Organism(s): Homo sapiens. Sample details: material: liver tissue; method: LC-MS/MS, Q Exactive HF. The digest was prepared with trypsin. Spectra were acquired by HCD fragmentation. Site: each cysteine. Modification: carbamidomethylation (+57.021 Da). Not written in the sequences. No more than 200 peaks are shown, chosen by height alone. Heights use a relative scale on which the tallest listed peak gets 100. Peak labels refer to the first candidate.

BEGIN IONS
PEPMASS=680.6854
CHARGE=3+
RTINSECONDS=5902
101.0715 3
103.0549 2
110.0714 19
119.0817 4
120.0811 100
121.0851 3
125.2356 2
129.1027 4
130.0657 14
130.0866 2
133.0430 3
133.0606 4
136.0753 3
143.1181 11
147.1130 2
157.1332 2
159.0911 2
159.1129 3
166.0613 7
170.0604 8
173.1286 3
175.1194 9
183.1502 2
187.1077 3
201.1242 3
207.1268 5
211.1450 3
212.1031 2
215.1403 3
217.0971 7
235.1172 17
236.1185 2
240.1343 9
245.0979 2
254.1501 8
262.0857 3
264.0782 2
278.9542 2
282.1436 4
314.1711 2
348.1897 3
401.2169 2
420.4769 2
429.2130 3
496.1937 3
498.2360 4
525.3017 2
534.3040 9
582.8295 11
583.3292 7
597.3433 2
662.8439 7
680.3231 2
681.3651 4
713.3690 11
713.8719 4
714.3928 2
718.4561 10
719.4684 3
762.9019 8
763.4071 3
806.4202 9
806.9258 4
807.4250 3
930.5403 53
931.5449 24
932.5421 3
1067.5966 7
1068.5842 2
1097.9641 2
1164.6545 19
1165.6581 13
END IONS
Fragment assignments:
175.1194 → y1 +R
718.4561 → y6
930.5403 → y8 +PD
1067.5966 → y9 +H
534.3040 → y9++
1164.6545 → y10 +P
582.8295 → y10++
662.8439 → y11++ +C
713.3690 → y12++ +T
762.9019 → y13++ +V
806.4202 → y14++ +S
282.1436 → b3 +[Gln->pyro-Glu]-QGI
429.2130 → b4 +F
525.3017 → y9-H2O++
498.2360 → b5-H2O
254.1501 → a3
401.2169 → a4
159.1129 → int. SV-CO
173.1286 → int. VT-CO
187.1077 → int. SV
201.1242 → int. VT
235.1172 → int. PH
262.0857 → int. TC
348.1897 → int. IFS
496.1937 → int. TCPH
101.0715 → imm Q
110.0714 → imm H
120.0811 → imm F
133.0430 → imm C(cam)
121.0851 → imm F 13C
236.1185 → int. PH 13C
583.3292 → y10++ 13C
713.8719 → y12++ 13C
763.4071 → y13++ 13C
806.9258 → y14++ 13C
807.4250 → y14++ 13C2
931.5449 → y8 13C
932.5421 → y8 13C2
1165.6581 → y10 13C
Sequence: [Gln->pyro-Glu]-QGIFSVTCPHPDIFLVAR [99%]
Modifications: cyclisation to pyroglutamate on the N-terminus | Elemental formula: C94H142N24O25S | Calculated mass: 2039.0299 Da | Mass error: +2.2 ppm | Cleavages seen: 10 of 17 | Source protein: Dedicator of cytokinesis protein 9 (DOCK9, Q9BZ29) | Residues: 461-478 | Order taken from the database: Q1-I3, P11-D12, I13-A17